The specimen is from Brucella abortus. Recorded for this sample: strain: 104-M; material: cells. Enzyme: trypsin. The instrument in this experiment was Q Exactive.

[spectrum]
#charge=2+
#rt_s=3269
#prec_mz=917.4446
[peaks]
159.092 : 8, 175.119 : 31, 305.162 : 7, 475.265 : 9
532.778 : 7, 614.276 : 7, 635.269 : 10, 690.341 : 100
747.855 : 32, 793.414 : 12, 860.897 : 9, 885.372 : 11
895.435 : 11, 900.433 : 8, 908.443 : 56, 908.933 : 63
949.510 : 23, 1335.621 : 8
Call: LPEDWEDREQTLFR
Confidence in the match: 99%
PTMs: none
Formula: C81H120N22O27
Monoisotopic mass: 1832.8693 Da
Precursor error: +2.9 ppm
Matched intensity: 90%
Cleavages seen: 7 of 13
Source protein: Arginine--tRNA ligase (argS, Q57DN0)
Protein positions: 299-312
Organism: Brucella abortus
Order not fixed by the main ion series: P2-E3, W5-E6, E9-F13
Annotated peaks: Imm-W at 159.092, y1 at 175.119, y2-17 at 305.162, y7(2+) at 475.265, y8(2+) at 532.778, y10(2+) at 690.341, y11(2+) at 747.855, y6 at 793.414, y13(2+) at 860.897, b7 at 885.372, precursor-18(2+) at 908.443, precursor-17(2+) at 908.933, y7 at 949.510